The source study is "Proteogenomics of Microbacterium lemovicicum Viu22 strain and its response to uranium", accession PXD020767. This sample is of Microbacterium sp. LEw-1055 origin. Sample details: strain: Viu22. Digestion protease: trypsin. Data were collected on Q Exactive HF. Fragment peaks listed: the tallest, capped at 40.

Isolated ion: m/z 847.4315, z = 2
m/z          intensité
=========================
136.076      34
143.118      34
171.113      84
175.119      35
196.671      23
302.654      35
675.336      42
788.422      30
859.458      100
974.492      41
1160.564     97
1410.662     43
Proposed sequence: VAISYWDALGNETVR, probability 99%
Intensity explained: 90%
Bond coverage: 8 of 14
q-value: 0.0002
Precursor neutral mass: 1692.848 Da
Stretches of unproven order: V1-A2, S4-Y5, G10-V14
Peak annotations:
* 136.076 = imm Y
* 143.118 = a2
* 171.113 = b2
* 175.119 = y1
* 675.336 = y6
* 788.422 = y7
* 859.458 = y8
* 974.492 = y9
* 1160.564 = y10
* 1410.662 = y12